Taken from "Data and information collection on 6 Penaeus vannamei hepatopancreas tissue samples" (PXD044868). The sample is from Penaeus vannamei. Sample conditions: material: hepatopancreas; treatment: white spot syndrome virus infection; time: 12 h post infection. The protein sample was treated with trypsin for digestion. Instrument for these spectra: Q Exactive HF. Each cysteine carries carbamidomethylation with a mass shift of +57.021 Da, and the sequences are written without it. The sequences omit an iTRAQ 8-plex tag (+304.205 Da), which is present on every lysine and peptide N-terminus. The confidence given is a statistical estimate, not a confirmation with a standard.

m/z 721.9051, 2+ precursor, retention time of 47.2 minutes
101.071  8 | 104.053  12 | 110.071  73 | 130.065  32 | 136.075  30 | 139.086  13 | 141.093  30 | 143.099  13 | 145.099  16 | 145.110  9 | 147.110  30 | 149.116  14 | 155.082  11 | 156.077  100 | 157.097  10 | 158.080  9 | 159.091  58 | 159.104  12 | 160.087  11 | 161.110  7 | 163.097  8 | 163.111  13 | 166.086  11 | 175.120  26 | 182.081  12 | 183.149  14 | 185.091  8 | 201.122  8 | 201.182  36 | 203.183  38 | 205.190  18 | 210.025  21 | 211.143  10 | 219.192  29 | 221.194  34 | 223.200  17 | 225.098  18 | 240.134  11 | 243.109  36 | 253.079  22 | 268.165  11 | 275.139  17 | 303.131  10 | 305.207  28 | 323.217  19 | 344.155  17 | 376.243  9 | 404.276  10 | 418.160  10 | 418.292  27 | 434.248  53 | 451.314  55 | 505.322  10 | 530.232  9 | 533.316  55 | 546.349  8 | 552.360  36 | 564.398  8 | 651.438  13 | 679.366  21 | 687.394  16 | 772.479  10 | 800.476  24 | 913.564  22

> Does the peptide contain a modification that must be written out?
No.

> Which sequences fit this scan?
EVPGILWTSH (99%)

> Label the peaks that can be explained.
mz,ion
110.071,immonium H
156.077,y1+
159.091,immonium W
225.098,y2-H2O+
243.109,y2+
268.165,internal-PGI
344.155,y3+
434.248,b1+
505.322,a2+
530.232,y4+
533.316,b2+
687.394,b4+
772.479,a5+
800.476,b5+
913.564,b6+

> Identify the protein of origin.
Beta-hexosaminidase (C4P6W6), residues 431 to 440 (not unique: other genes encoding it, 1).